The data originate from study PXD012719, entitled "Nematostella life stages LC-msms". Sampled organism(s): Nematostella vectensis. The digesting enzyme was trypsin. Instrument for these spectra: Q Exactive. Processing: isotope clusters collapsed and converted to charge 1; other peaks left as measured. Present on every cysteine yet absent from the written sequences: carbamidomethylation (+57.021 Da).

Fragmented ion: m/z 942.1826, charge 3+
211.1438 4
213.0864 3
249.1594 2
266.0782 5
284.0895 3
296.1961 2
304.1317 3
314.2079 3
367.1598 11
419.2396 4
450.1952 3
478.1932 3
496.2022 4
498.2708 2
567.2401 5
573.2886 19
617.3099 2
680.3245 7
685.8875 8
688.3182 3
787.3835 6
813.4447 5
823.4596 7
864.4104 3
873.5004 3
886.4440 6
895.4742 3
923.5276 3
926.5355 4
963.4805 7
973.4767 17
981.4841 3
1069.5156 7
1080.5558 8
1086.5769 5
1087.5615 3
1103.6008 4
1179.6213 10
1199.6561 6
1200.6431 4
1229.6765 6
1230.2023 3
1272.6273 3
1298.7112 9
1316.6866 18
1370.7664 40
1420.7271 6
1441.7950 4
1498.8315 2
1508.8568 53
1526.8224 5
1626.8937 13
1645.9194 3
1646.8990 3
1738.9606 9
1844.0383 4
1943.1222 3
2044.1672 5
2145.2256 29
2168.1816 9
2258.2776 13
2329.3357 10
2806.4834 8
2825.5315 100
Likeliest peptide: PGPDEAITTVVVHPIVLLSVVDHFNR
Chance of being right: 99%
Runners-up: n/a
PTMs: none; Formula: C129H206N34O37; Calculated mass: 2823.5283 Da; Mass error: -0.8 ppm; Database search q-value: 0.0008; Measured neutral mass: 2823.526 Da; Residues whose order the peaks leave open: P1-D4, P14-I15, H23-R26
Assigned peaks:
573.2886  y4
688.3182  y5
787.3835  y6
886.4440  y7
973.4767  y8
1086.5769  y9
1199.6561  y10
1298.7112  y11
1508.8568  y13
1645.9194  y14
823.4596  y14++
1844.0383  y16
1943.1222  y17
2044.1672  y18
2145.2256  y19
2258.2776  y20
2329.3357  y21
1229.6765  y22++
367.1598  b4
496.2022  b5
567.2401  b6
680.3245  b7
981.4841  b10
1080.5558  b11
1179.6213  b12
1316.6866  b13
1526.8224  b15
813.4447  b16++
1738.9606  b17
926.5355  b18++
478.1932  b5-H2O
864.4104  b9-H2O
963.4805  b10-H2O
1498.8315  a15
211.1438  int(PI)
213.0864  int(PD)
296.1961  int(LLS-H2O)
314.2079  int(LLS)